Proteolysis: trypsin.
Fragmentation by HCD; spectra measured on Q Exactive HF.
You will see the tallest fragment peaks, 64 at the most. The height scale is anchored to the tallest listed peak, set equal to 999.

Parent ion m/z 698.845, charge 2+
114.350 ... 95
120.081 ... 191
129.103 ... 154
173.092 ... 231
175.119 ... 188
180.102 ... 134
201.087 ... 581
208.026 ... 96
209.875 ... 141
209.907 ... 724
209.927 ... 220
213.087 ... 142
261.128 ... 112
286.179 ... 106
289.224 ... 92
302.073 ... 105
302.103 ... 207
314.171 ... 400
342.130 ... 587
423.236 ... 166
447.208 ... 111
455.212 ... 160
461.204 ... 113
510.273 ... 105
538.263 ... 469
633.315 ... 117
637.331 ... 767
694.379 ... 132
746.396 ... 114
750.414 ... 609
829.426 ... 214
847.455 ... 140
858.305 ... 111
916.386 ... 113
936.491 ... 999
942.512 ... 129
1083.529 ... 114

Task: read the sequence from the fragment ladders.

Neutral mass 1395.675 Da (precursor m/z 698.845, 2+).

y ladder, read from the C-terminal end, beginning with water plus a proton (19.018):
y1 175.119: +156.101 = R
y3 423.236: +248.117 = a gap that fits F + T (order open)
y4 538.263: +115.027 = D
y5 637.331: +99.068 = V
y6 750.414: +113.083 = L/I
y7 936.491: +186.077 = W
y8 1083.529: +147.038 = M(+15.99)
Gap from the last y ion to MH+: 313.15 = an unread stretch

The b series is read from the N-terminus and starts from a proton (1.007):
b2 201.087: +200.080 = a gap that fits A + E (order open)
b3 314.171: +113.084 = L/I
b4 461.204: +147.033 = M(+15.99)

That gives <200.080>LM[Oxidation]WLVD<248.117>R; these steps do not settle the rest. Mass does not tell L from I, so L stands for either.

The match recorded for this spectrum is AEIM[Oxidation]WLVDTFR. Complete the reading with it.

200.080: AE, 200.080 by calculation
248.117: TF, 248.116 by calculation
Calculated mass 1395.686 Da; observed 1395.675 Da.

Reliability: fairly high, 90%
Peak identities: 936.49 = y7+, 637.33 = y5+, 750.41 = y6+, 201.09 = b2+, 538.26 = y4+, 314.17 = b3+, 173.09 = a2+, 120.08 = imm F, 175.12 = y1+, 423.24 = y3+, 1083.53 = y8+, 461.20 = b4+, 261.13 = int(IM[Oxidation]), 447.21 = int(IM[Oxidation]W), 286.18 = a3+